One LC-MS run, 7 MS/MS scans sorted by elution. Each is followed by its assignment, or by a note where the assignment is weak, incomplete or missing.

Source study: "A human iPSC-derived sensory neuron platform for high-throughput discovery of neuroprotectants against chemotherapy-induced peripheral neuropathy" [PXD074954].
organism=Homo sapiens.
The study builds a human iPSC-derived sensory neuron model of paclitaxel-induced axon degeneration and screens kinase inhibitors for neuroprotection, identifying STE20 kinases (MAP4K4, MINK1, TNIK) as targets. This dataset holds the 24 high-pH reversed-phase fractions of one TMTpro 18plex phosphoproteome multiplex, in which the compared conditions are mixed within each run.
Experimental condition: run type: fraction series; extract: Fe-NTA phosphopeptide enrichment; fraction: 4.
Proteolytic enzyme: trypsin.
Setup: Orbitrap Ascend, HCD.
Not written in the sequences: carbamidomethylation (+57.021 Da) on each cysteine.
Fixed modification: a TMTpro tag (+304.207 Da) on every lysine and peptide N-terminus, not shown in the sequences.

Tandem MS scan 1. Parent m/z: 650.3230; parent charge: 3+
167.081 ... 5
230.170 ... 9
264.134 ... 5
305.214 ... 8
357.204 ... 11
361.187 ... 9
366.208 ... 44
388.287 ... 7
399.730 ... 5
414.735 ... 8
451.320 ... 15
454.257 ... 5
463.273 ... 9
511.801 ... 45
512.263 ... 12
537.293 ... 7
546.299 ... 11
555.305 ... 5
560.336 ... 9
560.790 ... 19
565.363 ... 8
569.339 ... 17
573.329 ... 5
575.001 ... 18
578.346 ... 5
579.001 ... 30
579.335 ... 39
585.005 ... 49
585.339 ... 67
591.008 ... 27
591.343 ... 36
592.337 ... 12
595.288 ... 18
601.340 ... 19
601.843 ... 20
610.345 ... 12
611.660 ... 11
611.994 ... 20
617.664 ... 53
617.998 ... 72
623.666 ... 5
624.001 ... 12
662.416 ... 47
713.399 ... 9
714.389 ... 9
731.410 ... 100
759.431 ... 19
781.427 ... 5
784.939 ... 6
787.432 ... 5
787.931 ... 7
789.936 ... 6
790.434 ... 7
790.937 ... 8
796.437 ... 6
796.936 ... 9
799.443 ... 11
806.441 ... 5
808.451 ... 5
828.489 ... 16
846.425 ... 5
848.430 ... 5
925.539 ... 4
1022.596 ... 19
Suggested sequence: RNSS[+79.9663]PPPS[+79.9663]PNK - 95%
Fragment assignments: 451.320 is y1, 565.363 is y2, 662.416 is y3, 512.263 is y6²⁺, 560.790 is y7²⁺, 828.489 is y5-H3PO4, 925.539 is y6-H3PO4, 463.273 is y6-H3PO4²⁺, 1022.596 is y7-H3PO4, 511.801 is y7-H3PO4²⁺, 731.410 is b4-H3PO4, 366.208 is b4-H3PO4²⁺, 414.735 is b5-H3PO4²⁺, 595.288 is b8-H3PO4²⁺, 617.664 is parent-H3PO4³⁺, 305.214 is cleaved tag, 617.998 is parent-H3PO4³⁺+i

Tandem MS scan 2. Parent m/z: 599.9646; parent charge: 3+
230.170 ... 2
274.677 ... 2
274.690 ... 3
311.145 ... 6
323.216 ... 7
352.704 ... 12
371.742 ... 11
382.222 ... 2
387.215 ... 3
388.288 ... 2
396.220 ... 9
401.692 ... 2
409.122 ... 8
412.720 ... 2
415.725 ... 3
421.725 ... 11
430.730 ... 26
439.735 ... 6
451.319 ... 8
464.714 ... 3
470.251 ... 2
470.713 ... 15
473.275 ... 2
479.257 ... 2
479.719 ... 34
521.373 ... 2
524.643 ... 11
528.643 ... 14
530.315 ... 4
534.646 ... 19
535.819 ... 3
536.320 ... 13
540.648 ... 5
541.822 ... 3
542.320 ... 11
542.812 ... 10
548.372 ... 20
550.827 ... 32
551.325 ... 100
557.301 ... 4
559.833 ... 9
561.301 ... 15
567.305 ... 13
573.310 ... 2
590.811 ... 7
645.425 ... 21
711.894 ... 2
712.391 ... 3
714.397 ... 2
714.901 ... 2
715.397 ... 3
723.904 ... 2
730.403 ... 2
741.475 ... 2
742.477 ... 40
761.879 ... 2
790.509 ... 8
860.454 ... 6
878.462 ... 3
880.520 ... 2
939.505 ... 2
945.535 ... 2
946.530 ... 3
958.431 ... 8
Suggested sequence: SRSS[+79.9663]SS[+79.9663]PPPK - 45%; SRS[+79.9663]SSS[+79.9663]PPPK - 30%; S[+79.9663]RSSSS[+79.9663]PPPK - 15%
Localization is not certain.
Fragment assignments (first sequence): 451.319 is y1, 548.372 is y2, 274.690 is y2²⁺, 645.425 is y3, 323.216 is y3²⁺, 742.477 is y4, 371.742 is y4²⁺, 274.677 is b2²⁺, 401.692 is b4²⁺, 352.704 is b4-H3PO4²⁺, 396.220 is b5-H3PO4²⁺, 958.431 is b6-H3PO4, 479.719 is b6-H3PO4²⁺, 567.305 is parent-H3PO4³⁺

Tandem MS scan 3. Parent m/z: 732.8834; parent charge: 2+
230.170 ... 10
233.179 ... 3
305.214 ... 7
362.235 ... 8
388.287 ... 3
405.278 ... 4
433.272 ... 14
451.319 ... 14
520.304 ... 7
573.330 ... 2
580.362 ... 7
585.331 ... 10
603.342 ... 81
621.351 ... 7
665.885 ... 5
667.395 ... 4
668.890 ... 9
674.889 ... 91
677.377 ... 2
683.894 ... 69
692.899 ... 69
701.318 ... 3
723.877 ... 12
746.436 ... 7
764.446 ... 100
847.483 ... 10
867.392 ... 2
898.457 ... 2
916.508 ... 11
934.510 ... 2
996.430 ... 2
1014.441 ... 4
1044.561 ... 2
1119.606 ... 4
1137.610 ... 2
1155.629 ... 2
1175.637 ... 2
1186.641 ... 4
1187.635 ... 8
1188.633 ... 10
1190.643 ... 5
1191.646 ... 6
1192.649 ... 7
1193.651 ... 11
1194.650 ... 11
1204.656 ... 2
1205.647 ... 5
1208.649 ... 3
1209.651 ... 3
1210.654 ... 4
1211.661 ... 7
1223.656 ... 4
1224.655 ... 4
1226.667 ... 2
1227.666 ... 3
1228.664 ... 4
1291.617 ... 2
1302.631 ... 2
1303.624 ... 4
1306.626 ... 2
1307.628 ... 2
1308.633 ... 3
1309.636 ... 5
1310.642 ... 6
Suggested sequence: GAST[+79.9663]PSEK - 99%
Fragment assignments: 451.319 is y1, 580.362 is y2, 667.395 is y3, 764.446 is y4, 362.235 is b1, 433.272 is b2, 520.304 is b3, 701.318 is b4, 1014.441 is b7, 746.436 is y4-H2O, 847.483 is y5-H3PO4, 934.510 is y6-H3PO4, 603.342 is b4-H3PO4, 867.392 is b6-H2O, 996.430 is b7-H2O, 405.278 is a2, 683.894 is parent-H3PO4²⁺, 723.877 is parent-H2O²⁺, 305.214 is cleaved tag

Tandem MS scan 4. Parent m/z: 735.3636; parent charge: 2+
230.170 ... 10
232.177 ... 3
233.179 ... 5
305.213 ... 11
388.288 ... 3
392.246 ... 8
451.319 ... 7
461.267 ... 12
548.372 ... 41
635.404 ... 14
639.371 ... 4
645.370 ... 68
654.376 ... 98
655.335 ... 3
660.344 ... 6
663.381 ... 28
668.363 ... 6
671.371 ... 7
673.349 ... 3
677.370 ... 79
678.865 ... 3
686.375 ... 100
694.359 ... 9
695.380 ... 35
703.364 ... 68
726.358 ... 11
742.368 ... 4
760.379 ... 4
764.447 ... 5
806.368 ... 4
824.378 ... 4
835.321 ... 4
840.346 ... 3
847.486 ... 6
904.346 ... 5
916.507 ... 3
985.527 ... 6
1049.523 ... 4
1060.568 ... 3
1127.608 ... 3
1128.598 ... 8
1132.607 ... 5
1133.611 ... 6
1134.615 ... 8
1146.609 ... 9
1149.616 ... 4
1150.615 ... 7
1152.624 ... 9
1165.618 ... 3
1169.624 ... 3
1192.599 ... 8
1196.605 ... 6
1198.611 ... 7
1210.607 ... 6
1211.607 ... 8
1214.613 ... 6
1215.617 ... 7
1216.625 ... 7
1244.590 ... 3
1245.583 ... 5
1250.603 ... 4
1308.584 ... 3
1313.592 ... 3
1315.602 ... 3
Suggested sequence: SS[+79.9663]M[+15.9949]ESPK - 98%
Fragment assignments: 451.319 is y1, 548.372 is y2, 635.404 is y3, 764.447 is y4, 392.246 is b1, 835.321 is b4, 847.486 is y5-CH4SO, 461.267 is b2-H3PO4, 824.378 is b5-H3PO4, 904.346 is b5-H2O, 686.375 is parent-H3PO4²⁺, 703.364 is parent-CH4SO²⁺, 726.358 is parent-H2O²⁺, 305.213 is cleaved tag

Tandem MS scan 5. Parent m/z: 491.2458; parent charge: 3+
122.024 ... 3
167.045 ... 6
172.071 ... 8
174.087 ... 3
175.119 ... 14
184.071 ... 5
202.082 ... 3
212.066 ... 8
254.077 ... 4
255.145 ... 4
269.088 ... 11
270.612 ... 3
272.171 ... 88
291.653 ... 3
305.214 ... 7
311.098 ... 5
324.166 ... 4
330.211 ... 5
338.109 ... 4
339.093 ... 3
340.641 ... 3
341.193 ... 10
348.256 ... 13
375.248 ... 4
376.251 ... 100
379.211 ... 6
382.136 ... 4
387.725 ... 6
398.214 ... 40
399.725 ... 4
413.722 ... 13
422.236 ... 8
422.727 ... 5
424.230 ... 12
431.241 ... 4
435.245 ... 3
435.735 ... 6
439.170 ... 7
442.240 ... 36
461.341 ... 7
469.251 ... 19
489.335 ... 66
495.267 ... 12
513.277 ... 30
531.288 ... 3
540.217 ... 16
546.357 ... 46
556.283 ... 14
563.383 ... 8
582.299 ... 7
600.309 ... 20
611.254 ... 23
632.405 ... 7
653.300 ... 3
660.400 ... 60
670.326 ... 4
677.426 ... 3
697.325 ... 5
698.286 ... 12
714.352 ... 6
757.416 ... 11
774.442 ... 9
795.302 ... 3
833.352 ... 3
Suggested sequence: AIGNNSATS[+79.9663]PR - 99%
Fragment assignments: 175.119 is y1, 272.171 is y2, 439.170 is y3, 540.217 is y4, 270.612 is y4²⁺, 611.254 is y5, 698.286 is y6, 376.251 is b1, 489.335 is b2, 546.357 is b3, 660.400 is b4, 774.442 is b5, 255.145 is y2-NH3, 341.193 is y3-H3PO4, 442.240 is y4-H3PO4, 513.277 is y5-H3PO4, 600.309 is y6-H3PO4, 340.641 is y6-H2O²⁺, 714.352 is y7-H3PO4, 795.302 is y7-NH3, 757.416 is b5-NH3, 348.256 is a1, 461.341 is a2, 632.405 is a4, 172.071 is internal GN, 174.087 is internal NS-CO, 184.071 is internal NS-H2O, 202.082 is internal NS, 305.214 is cleaved tag

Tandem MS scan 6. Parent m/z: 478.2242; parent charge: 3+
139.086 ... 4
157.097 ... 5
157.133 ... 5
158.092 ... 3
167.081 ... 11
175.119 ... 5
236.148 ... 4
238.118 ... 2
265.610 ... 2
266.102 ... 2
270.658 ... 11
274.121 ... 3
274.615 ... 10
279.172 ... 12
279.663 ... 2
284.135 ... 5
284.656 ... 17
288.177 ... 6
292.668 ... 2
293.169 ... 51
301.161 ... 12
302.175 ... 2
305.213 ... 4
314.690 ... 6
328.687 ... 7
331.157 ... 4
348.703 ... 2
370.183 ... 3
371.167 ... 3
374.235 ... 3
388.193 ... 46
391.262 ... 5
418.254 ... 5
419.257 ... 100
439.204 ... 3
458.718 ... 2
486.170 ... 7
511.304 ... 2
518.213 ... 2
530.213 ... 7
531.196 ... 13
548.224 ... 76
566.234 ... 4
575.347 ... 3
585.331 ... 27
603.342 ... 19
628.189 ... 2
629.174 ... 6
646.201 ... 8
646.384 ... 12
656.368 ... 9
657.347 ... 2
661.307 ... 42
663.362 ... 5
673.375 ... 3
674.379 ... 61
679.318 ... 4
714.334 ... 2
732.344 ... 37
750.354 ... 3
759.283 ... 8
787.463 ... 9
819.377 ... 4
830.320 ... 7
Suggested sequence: NPSALCSGS[+79.9663]R - 90%; NPSALCS[+79.9663]GSR - 5%
Localization is not certain.
Fragment assignments (first sequence): 175.119 is y1, 486.170 is y4, 646.201 is y5, 759.283 is y6, 830.320 is y7, 419.257 is b1, 603.342 is b3, 674.379 is b4, 787.463 is b5, 158.092 is y1-NH3, 301.161 is y3-H3PO4, 388.193 is y4-H3PO4, 548.224 is y5-H3PO4, 628.189 is y5-H2O, 629.174 is y5-NH3, 274.615 is y5-H3PO4²⁺, 661.307 is y6-H3PO4, 331.157 is y6-H3PO4²⁺, 732.344 is y7-H3PO4, 819.377 is y8-H3PO4, 458.718 is y9-H3PO4²⁺, 585.331 is b3-H2O, 656.368 is b4-H2O, 657.347 is b4-NH3, 391.262 is a1, 575.347 is a3, 646.384 is a4, 274.121 is internal LC, 305.213 is cleaved tag

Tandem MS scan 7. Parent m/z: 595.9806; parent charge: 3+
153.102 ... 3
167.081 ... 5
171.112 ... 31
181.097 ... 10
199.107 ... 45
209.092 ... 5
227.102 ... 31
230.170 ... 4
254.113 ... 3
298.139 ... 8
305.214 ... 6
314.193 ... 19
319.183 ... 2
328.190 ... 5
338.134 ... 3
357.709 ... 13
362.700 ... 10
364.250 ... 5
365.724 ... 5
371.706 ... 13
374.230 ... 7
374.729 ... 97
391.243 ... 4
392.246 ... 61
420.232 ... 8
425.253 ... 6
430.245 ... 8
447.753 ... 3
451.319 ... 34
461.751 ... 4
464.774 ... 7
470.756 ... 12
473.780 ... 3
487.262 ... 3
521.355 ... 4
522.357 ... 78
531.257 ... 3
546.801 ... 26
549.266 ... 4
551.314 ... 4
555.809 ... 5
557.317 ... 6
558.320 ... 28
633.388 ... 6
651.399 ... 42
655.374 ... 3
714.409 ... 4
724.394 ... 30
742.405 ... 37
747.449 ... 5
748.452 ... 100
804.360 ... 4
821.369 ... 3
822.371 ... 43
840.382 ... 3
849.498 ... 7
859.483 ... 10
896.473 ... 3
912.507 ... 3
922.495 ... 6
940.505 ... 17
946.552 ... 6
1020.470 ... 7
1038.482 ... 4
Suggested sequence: SPS[+79.9663]PSPTPEAK - 98%
Fragment assignments: 451.319 is y1, 522.357 is y2, 651.399 is y3, 748.452 is y4, 374.729 is y4²⁺, 849.498 is y5, 425.253 is y5²⁺, 946.552 is y6, 473.780 is y6²⁺, 392.246 is b1, 840.382 is b5, 1038.482 is b7, 633.388 is y3-H2O, 365.724 is y4-H2O²⁺, 464.774 is y6-H2O²⁺, 558.320 is b3-H3PO4, 655.374 is b4-H3PO4, 742.405 is b5-H3PO4, 822.371 is b5-H2O, 940.505 is b7-H3PO4, 1020.470 is b7-H2O, 364.250 is a1, 171.112 is internal PT-CO, 181.097 is internal PT-H2O, 199.107 is internal PT, 209.092 is internal PE-H2O, 227.102 is internal PE, 298.139 is internal PEA, 305.214 is cleaved tag